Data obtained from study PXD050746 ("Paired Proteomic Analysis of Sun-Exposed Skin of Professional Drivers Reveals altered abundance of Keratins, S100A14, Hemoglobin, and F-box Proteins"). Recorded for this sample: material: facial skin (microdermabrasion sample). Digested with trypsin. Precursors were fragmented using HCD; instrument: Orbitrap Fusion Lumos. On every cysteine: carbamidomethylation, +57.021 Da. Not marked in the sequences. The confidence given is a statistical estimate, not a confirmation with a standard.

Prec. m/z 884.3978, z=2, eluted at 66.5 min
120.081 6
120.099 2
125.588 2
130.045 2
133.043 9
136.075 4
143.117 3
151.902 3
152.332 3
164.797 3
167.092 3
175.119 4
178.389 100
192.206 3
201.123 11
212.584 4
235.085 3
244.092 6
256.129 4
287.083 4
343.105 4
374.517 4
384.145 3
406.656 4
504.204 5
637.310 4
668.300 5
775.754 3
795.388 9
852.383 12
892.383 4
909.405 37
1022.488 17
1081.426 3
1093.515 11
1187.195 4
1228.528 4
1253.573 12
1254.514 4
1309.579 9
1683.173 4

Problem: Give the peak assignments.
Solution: [(175.119, "y1+ +R"), (668.300, "y4+ +FWC"), (852.383, "y6+ +PS"), (909.405, "y7+ +G"), (1022.488, "y8+ +L"), (504.204, "y3-NH3+"), (892.383, "y7-NH3+"), (143.117, "a2+"), (120.081, "F immonium"), (133.043, "C(cam) immonium")]

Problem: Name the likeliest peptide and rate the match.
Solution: LGTDQCALGPSFWCR [high]

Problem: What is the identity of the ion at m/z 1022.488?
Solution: At m/z 1022.488: y8+, corresponding to the last 8 residues (LGPSFWCR), charge 1+.

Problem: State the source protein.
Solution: Proactivator polypeptide-like 1 (PSAPL1, Q6NUJ1), residues 477 to 491.

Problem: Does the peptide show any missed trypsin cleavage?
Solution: None.